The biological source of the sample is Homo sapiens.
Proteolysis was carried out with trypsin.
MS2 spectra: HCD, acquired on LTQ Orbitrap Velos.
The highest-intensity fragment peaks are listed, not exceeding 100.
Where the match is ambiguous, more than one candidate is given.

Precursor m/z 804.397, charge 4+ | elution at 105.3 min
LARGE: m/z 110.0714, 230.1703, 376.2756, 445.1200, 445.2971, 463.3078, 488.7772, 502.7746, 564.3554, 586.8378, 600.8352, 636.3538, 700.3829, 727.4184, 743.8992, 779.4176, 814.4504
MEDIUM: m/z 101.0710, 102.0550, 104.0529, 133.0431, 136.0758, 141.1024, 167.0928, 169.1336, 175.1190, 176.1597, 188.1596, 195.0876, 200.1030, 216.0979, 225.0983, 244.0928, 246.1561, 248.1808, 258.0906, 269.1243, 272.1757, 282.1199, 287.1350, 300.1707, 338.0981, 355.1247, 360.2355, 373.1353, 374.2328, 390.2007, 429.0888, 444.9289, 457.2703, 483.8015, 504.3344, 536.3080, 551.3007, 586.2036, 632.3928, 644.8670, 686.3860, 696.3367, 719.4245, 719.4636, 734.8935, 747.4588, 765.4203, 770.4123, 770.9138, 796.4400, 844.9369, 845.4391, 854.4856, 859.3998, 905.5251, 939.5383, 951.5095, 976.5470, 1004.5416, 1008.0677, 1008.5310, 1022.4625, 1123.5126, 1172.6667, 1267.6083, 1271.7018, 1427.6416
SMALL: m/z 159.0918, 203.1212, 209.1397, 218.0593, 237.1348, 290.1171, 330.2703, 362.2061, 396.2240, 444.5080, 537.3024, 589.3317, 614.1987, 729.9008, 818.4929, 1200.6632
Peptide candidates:
#1 (+229.16)-C(+57.02)K(+229.16)PC(+57.02)PVAQSAMVC(+57.02)GSDGHSYTSK(+229.16) - 0.99
Modified residues: a TMT 6/10/11-plex tag on the N-terminus, carbamidomethylation on C1, a TMT 6/10/11-plex tag on K2, carbamidomethylation on C4, carbamidomethylation on C13 and a TMT 6/10/11-plex tag on K23 | Elemental formula: C126[13C]12H223N34[15N]3O42S4 | Calculated monoisotopic mass: 3213.5648 Da | Share of listed intensity explained: 67% | Bond coverage: 19 of 22 | Source protein: Testican-1 (SPOCK1, Q08629) | Residues: 136-158 | Species: Homo sapiens | Neutral mass: 3213.559 Da | Order not fixed by the main ion series: P3-C4, G14-D16
Peak labels: 376.2756 = y_1 +K(+229.16), 463.3078 = y_2 +S, 564.3554 = y_3 +T, 727.4184 = y_4 +Y, 814.4504 = y_5 +S, 951.5095 = y_6 +H, 1008.5310 = y_7 +G, 1267.6083 = y_10 +GSD, 1427.6416 = y_11 +C(+57.02), 390.2007 = b_1 +(+229.16)-C(+57.02), 747.4588 = b_2 +K(+229.16), 374.2328 = b_2^2, 1004.5416 = b_4 +PC(+57.02), 502.7746 = b_4^2, 551.3007 = b_5^2 +P, 1200.6632 = b_6 +V, 600.8352 = b_6^2, 1271.7018 = b_7 +A, 636.3538 = b_7^2, 700.3829 = b_8^2 +Q, 743.8992 = b_9^2 +S, 779.4176 = b_10^2 +A, 844.9369 = b_11^2 +M, 445.2971 = y_2-H2O, 796.4400 = y_5-H2O, 734.8935 = b_9-H2O^2, 770.4123 = b_10-H2O^2, 362.2061 = a_1, 719.4636 = a_2, 976.5470 = a_4, 1172.6667 = a_6, 167.0928 = int. GH-CO, 195.0876 = int. GH, 200.1030 = int. AQ, 216.0979 = int. QS, 218.0593 = int. C(+57.02)G, 225.0983 = int. HS, 258.0906 = int. PC(+57.02), 269.1243 = int. AQS-H2O, 282.1199 = int. GHS, 287.1350 = int. AQS, 290.1171 = int. SAM, 396.2240 = int. PVAQ, 101.0710 = imm. Q, 104.0529 = imm. M, 110.0714 = imm. H, 133.0431 = imm. C(cam), 136.0758 = imm. Y, 230.1703 = whole tag, 770.9138 = b_10-H2O^2 isotope, 845.4391 = b_11^2 isotope